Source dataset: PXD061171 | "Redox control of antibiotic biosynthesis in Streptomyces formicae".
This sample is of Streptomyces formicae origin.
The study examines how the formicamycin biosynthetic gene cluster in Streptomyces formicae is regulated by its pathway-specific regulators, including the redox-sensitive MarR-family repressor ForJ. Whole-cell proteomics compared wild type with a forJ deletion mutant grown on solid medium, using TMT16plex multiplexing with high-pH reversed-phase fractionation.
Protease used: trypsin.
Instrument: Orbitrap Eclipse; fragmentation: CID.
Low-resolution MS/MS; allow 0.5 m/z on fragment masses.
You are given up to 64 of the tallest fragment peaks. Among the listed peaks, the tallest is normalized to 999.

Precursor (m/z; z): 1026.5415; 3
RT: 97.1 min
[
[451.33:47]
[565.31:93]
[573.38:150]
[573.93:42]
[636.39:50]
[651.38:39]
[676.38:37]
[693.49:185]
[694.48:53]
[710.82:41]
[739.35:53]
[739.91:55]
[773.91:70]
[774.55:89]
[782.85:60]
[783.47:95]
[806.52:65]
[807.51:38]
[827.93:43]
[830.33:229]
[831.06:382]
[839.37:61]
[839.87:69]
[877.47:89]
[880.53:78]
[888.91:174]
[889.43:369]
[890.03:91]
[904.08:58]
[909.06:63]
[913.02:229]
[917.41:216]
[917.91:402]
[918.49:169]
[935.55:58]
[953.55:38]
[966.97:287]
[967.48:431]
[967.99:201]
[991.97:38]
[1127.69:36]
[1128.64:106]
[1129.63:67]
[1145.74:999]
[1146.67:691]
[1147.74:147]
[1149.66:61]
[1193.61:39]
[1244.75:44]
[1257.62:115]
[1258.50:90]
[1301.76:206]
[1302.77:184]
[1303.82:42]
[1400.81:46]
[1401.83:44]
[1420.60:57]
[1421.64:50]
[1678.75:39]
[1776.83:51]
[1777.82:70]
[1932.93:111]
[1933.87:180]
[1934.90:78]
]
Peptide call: (+304.21)-NYDGSWTEYGSLVGVPIELGANK(+304.21) (confident, 99%)
PTMs: a TMTpro tag on the N-terminus and a TMTpro tag on K23 | Monoisotopic mass: 3076.6003 Da | Precursor error: +0.8 ppm | Share of listed intensity explained: 58% | Bonds covered: 13 of 22 | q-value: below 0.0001 | Measured neutral mass: 3076.603 Da | Stretches of unproven order: N1-T7, G10-S11, P16-I17, A21-N22
Peaks accounted for: 1145.74 [y8], 1146.67 [y8 isotope], 917.91 [b14^2], 966.97 [b15^2], 830.33 [b12-18^2], 1301.76 [y10], 693.49 [y4], 1302.77 [y10 isotope], 888.91 [b13^2], 573.38 [y8^2], 1257.62 [b8], 1932.93 [b15], 1128.64 [b7], 565.31 [y2 or b2-17], 1258.50 [b8 isotope], 773.91 [b11-18^2], 1129.63 [b7 isotope], 806.52 [y5], 839.37 [b12^2], 782.85 [b11^2], 935.55 [y6], 1420.60 [b9], 694.48 [y4 isotope], 1776.83 [b13], 1421.64 [b9 isotope], 636.39 [y3], 451.33 [y1], 1400.81 [y11], 1401.83 [y11 isotope], 1244.75 [y9], 651.38 [y10^2], 807.51 [y5 isotope], 676.38 [y4-17]